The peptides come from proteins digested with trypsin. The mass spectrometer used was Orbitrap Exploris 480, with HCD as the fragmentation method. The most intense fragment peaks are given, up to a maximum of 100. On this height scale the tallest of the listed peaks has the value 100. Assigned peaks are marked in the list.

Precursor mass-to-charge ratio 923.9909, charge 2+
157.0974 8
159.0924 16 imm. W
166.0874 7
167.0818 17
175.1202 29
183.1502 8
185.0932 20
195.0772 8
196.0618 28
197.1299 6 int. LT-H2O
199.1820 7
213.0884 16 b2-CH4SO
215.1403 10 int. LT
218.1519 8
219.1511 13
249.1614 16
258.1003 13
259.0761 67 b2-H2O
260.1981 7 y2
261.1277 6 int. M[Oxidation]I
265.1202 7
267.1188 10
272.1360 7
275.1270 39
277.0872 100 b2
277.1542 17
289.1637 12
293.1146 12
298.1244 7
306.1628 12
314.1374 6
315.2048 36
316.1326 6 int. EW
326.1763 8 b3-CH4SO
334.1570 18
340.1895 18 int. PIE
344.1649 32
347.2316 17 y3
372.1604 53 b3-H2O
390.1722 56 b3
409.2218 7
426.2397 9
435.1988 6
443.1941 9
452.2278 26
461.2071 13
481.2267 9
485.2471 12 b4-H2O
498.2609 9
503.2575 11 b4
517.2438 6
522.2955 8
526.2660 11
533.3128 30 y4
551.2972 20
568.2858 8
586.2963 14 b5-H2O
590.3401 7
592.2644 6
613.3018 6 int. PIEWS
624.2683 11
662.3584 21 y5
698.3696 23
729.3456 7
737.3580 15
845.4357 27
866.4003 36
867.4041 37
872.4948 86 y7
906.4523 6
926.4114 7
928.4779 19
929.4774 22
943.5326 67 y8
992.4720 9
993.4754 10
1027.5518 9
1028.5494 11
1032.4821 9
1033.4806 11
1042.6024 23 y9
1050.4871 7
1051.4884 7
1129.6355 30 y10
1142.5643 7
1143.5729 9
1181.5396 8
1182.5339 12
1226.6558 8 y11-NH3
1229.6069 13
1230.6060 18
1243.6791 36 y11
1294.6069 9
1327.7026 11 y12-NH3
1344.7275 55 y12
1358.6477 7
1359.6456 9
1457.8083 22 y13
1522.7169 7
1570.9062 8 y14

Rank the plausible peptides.
- EM[Oxidation]ILTNSVAPIEWSLK	99%
Likely also present: HHWYLEPSMYESDVM[Oxidation]FFVYNR, charge 3, m/z 922.75; its peaks: 175.1202 (y1), 275.1270 (b2), 289.1637 (y2), 452.2278 (y3), 461.2071 (b3), 551.2972 (y4), 624.2683 (b4), 698.3696 (y5), 737.3580 (b5), 845.4357 (y6), 866.4003 (b6), 992.4720 (y7), 1050.4871 (b8)